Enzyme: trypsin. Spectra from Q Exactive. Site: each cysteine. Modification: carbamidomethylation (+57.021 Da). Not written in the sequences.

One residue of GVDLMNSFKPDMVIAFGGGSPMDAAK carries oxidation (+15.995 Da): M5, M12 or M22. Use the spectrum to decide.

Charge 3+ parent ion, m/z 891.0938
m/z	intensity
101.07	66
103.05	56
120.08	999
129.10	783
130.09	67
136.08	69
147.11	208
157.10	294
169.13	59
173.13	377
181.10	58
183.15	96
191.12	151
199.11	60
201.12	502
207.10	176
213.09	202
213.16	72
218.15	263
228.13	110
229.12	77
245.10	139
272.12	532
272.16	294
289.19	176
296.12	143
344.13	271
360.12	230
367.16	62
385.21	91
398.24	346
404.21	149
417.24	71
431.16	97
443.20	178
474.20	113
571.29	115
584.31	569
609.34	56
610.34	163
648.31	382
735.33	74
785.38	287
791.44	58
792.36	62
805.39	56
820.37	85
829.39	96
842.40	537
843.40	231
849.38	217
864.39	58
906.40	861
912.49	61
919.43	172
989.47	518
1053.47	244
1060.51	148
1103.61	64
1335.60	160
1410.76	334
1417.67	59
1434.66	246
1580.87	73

The modified site is M22, giving GVDLMNSFKPDMVIAFGGGSPM[Oxidation]DAAK. M22, not M12, is consistent with y(6) at 648.31, y(10) at 906.40 and b(13) at 1434.66. With the modification on M22 there is a fit to y(6) at 648.31, y(10) at 906.40 and y(11) at 1053.47; with it on M5 there is not.

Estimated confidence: firm
Interpreted peaks:
147.11: y(1)
218.15: y(2)
289.19: y(3)
404.21: y(4)
648.31: y(6)
735.33: y(7)
792.36: y(8)
849.38: y(9)
906.40: y(10)
1053.47: y(11)
157.10: b(2)
272.12: b(3)
385.21: b(4)
864.39: b(8)
1335.60: b(12)
1434.66: b(13)
130.09: y(1)-NH3
201.12: y(2)-NH3
272.16: y(3)-NH3
584.31: y(6)-CH4SO
785.38: y(9)-CH4SO
842.40: y(10)-CH4SO
989.47: y(11)-CH4SO
1060.51: y(12)-CH4SO
1417.67: b(13)-NH3
129.10: a(2)
213.09: int(PD)
213.16: int(VI)
229.12: int(DL)
245.10: int(PM[Oxidation])
344.13: int(PDM)
360.12: int(PM[Oxidation]D)
431.16: int(PM[Oxidation]DA)
443.20: int(PDMV)
474.20: int(DLMN)
120.08: Imm-F